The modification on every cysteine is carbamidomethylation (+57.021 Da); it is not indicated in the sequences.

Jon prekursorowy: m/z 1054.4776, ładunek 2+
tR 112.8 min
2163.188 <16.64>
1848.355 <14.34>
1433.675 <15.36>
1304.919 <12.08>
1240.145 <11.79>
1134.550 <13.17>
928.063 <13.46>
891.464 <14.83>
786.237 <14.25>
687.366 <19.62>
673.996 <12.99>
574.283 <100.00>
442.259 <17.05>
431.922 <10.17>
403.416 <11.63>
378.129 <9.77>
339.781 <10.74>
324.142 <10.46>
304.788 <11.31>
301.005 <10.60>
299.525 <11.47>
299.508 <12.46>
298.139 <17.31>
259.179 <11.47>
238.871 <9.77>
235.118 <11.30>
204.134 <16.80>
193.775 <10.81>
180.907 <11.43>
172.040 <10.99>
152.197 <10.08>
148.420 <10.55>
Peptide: FDDPEAGLENEGFLPSADGK, probability 0.90
Chemical formula: C92H134N22O35
Error: +1.2 ppm
Bond coverage: 7 of 19
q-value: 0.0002
From protein: Solute carrier family 38 member 3 (SLC38A3, A0A671XPA6)
Organism: Sparus aurata
Neutral mass: 2106.941 Da
Stretches of unproven order: F1-D3, P4-A6, G7-E9, N10-E11, G12-F13, P15-D18, G19-K20
Explained peaks: 204.13 is y2+; 574.28 is y6+; 687.37 is y7+; 891.46 is y9+; 1134.55 is y11+; 1433.68 is y14+; 378.13 is b3+; 298.14 is int. PEA

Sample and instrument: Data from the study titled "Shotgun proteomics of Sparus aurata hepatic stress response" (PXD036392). Source species: Sparus aurata. The peptides result from digestion with trypsin. Spectra were acquired on Q Exactive.